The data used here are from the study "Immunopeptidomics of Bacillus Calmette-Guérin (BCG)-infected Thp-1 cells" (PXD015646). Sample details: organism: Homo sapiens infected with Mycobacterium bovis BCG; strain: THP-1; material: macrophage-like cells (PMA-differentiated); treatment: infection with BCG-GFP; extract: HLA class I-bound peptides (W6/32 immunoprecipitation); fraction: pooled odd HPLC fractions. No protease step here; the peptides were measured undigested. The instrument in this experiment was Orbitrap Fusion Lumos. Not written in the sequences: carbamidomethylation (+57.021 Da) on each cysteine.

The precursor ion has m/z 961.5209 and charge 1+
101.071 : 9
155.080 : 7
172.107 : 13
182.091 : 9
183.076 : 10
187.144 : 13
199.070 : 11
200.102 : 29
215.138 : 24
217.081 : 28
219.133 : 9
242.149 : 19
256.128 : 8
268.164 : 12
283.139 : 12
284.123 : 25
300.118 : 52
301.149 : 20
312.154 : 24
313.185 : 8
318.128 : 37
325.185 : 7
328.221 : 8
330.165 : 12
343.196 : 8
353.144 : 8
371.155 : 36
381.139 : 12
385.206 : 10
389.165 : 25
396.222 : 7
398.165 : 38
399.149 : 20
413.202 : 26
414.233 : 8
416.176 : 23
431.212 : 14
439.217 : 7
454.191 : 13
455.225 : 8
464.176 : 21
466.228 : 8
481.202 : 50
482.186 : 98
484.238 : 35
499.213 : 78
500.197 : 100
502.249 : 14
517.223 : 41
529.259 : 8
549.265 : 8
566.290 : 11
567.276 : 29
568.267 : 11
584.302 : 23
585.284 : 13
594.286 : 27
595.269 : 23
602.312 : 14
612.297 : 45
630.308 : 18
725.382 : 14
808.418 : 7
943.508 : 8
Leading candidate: QATDTILTV
Probability: 99%
Not ruled out: none found
Calculated monoisotopic mass: 960.5128 Da
Intensity explained: 47%
Cleavages seen: 6 of 8
Protein match: Talin-1 (TLN1, Q9Y490)
Protein positions: 800-808
Order taken from the database: Q1-A2, T8-V9
Fragment assignments: 500.197: b5-NH3, 499.213: b5-H2O, 300.118: int(TDT-H2O), 612.297: b6-H2O, 517.223: b5, 398.165: b4-H2O, 318.128: int(TDT), 200.102: b2, 389.165: int(ATDT), 312.154: int(DTI-H2O), 416.176: b4, 301.149: b3, 399.149: b4-NH3, 630.308: b6, 725.382: b7-H2O, 602.312: a6, 431.212: int(TDTI), 172.107: a2, 330.165: int(DTI), 101.071: a1, 219.133: y2, 328.221: int(TIL), 943.508: precursor-H2O